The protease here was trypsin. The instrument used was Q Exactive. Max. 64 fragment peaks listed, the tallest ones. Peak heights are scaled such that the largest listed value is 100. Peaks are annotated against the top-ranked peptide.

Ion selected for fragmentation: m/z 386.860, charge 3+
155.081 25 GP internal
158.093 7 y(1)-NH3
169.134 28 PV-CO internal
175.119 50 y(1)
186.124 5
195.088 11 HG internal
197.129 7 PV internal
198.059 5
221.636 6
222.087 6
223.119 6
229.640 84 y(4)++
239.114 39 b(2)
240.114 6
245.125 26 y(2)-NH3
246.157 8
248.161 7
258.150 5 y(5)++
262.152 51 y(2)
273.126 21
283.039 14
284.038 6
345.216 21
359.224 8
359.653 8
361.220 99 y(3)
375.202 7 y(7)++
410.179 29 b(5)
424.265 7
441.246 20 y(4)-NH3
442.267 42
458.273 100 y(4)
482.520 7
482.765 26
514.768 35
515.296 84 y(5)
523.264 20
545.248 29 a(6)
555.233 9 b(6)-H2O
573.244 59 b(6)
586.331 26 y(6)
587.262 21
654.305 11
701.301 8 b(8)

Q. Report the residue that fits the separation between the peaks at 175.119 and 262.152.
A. Observed 87.033, residue mass 87.032, matched to serine (S).

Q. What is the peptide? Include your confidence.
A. THGGGYAGPVSR
How sure: firm

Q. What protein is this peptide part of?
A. 3-carboxy-cis,cis-muconate cycloisomerase (PA3516, Q9HY93), residues 42 to 53.